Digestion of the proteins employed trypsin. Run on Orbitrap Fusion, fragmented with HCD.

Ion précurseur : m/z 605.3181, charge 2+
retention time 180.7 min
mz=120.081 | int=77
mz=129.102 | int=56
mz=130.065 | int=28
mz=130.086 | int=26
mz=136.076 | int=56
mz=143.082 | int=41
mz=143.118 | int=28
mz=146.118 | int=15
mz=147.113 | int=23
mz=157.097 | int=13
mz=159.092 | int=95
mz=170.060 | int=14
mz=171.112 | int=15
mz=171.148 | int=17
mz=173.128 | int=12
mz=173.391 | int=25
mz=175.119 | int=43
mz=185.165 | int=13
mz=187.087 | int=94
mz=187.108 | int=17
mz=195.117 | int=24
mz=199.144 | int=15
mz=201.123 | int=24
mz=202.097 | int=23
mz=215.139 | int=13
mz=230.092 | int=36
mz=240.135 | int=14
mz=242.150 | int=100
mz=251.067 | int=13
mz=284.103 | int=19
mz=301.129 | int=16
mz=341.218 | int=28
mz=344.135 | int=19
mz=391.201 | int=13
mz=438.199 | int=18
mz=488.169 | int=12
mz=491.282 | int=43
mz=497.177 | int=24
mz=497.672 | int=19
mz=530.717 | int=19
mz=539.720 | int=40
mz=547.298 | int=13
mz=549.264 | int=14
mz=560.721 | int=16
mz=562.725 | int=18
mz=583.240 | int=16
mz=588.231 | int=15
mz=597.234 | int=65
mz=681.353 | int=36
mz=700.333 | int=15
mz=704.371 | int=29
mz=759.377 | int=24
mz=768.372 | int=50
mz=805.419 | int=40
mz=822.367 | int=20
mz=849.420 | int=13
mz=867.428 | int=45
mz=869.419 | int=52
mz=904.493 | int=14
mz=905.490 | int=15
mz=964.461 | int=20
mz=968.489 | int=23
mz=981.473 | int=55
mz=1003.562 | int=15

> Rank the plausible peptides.
[+43.0058]-VVVTGIEM[+15.9949]FR
Match probability: 90%

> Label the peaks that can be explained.
242.150 (b2), 120.081 (imm F), 869.419 (y7), 768.372 (y6), 175.119 (y1), 143.082 (b1), 805.419 (y7-CH4SO), 704.371 (y6-CH4SO), 341.218 (b3), 968.489 (y8), 905.490 (y8-CH4SO M+1), 1003.562 (y9-CH4SO), 904.493 (y8-CH4SO)